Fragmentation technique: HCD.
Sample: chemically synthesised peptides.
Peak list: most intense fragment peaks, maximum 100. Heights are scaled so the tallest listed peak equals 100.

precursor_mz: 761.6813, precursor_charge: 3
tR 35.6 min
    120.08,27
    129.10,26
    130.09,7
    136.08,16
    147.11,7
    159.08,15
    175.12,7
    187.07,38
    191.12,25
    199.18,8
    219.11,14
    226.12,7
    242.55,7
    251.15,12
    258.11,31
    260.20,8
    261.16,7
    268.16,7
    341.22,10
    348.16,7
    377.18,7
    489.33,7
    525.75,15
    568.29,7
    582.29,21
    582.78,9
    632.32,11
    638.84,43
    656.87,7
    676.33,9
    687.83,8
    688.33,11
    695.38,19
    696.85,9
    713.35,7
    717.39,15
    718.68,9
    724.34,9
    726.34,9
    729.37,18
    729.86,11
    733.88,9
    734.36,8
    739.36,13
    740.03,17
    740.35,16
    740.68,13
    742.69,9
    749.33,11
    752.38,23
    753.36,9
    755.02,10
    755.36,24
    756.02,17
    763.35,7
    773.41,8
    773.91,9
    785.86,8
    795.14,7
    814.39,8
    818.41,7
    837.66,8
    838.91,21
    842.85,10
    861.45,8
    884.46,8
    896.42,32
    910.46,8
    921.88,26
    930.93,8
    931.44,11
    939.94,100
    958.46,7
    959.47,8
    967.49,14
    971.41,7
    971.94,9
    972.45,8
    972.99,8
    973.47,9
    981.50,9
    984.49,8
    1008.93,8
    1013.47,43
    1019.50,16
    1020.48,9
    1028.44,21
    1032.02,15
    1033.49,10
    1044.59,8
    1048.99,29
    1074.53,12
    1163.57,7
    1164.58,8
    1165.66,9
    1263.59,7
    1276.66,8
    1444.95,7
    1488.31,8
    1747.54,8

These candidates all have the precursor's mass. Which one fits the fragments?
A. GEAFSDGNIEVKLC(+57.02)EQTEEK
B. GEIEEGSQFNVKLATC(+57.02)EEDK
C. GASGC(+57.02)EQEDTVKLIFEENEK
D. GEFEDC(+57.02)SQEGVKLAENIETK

Candidate A.

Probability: 0.90
Marked peaks: 120.08 = imm F | 129.10 = y1-H2O | 130.09 = y1-NH3 | 147.11 = y1 | 159.08 = a2 | 187.07 = b2 | 258.11 = b3 | 348.16 = internal EAF | 582.78 = y9^2+ | 632.32 = y10^2+ | 687.83 = y11-H2O^2+ | 688.33 = y11-NH3^2+ | 696.85 = y11^2+ | 756.02 = p-NH3^3+ | 763.35 = y6 | 838.91 = y14^2+ | 896.42 = y15^2+ | 930.93 = b17-H2O^2+ | 931.44 = b17-NH3^2+ | 939.94 = b17^2+ | 1013.47 = y17^2+ | 1048.99 = y18^2+ | 1164.58 = y9